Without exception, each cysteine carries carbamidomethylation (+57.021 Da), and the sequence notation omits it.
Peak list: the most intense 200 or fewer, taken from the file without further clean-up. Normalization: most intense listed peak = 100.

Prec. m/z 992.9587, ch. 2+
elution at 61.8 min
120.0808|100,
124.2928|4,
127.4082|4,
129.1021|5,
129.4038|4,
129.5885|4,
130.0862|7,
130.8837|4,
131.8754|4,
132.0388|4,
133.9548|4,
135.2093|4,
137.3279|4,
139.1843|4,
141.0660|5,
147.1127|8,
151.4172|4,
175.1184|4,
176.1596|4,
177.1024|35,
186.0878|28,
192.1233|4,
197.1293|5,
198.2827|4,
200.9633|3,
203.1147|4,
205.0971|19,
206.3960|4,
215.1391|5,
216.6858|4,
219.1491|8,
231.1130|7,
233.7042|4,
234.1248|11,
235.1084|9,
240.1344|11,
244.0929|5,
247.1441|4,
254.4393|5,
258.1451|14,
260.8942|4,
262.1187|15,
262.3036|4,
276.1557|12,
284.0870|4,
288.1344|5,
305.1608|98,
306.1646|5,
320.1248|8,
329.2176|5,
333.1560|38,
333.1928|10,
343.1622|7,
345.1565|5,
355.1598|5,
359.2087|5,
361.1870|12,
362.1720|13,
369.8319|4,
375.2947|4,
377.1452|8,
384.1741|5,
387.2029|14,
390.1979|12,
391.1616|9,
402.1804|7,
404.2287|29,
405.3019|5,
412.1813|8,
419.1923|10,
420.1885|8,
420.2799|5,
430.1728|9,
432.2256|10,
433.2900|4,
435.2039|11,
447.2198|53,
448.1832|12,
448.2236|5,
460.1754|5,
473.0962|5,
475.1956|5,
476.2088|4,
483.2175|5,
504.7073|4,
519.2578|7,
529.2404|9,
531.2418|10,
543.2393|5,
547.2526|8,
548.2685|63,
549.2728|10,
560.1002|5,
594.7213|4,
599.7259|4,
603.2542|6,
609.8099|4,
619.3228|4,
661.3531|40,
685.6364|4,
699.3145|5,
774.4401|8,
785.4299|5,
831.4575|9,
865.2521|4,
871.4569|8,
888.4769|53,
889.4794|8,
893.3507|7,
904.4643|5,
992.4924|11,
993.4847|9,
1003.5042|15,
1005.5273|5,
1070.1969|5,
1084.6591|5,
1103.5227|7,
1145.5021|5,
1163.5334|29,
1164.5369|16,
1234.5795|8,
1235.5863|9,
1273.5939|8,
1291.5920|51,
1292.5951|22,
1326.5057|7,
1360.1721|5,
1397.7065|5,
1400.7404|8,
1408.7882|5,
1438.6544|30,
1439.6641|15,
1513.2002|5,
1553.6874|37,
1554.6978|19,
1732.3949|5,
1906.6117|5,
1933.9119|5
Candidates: {"AGGFVDFGACDGGLLTGNEK": "confident"}
Mods: only the fixed ones
Formula: C85H129N23O30S
Theoretical neutral mass: 1983.8996 Da
Precursor mass error: +1.6 ppm
Bonds covered: 17 of 19
Order not shown by the fragments: A1-G3
Peak assignments:
* 120.08 = immonium F
* 129.10 = y1-H2O
* 130.09 = y1-NH3
* 147.11 = y1
* 177.10 = int GF-CO
* 186.09 = b3
* 197.13 = int LT-H2O
* 205.10 = int GF
* 215.14 = int LT
* 219.15 = int FV-CO
* 244.09 = int NE
* 247.14 = int FV
* 258.15 = y2-H2O
* 262.12 = int GGF
* 276.16 = y2
* 305.16 = a4
* 306.16 = a4 iso1
* 320.12 = int DFG
* 333.16 = b4
* 343.16 = int DGGL
* 361.19 = int GGFV
* 362.17 = int FVD
* 390.20 = y3
* 391.16 = int DFGA
* 404.23 = a5
* 419.19 = int GFVD
* 432.23 = b5
* 447.22 = y4
* 448.22 = y4 iso1
* 519.26 = a6
* 529.24 = b6-H2O
* 531.24 = y5-NH3
* 547.25 = b6
* 548.27 = y5
* 549.27 = y5 iso1
* 661.35 = y6
* 774.44 = y7
* 831.46 = y8
* 871.46 = y9-NH3
* 888.48 = y9
* 889.48 = y9 iso1
* 1003.50 = y10
* 1163.53 = y11
* 1164.54 = y11 iso1
* 1234.58 = y12
* 1235.59 = y12 iso1
* 1273.59 = y13-H2O
* 1291.59 = y13
* 1292.60 = y13 iso1
* 1438.65 = y14
* 1439.66 = y14 iso1
* 1553.69 = y15
* 1554.70 = y15 iso1

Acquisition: The sample analysed here came from Homo sapiens. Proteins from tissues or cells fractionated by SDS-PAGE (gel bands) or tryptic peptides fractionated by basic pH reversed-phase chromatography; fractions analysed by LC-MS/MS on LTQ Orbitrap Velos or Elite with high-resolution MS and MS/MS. Sample conditions: clinical group: histologically normal; time: adult; material: esophagus; extract: basic reversed-phase peptide fractionation; method: basic reversed-phase fractionation, LTQ Orbitrap Elite; fraction: 21. Fragmentation method: HCD.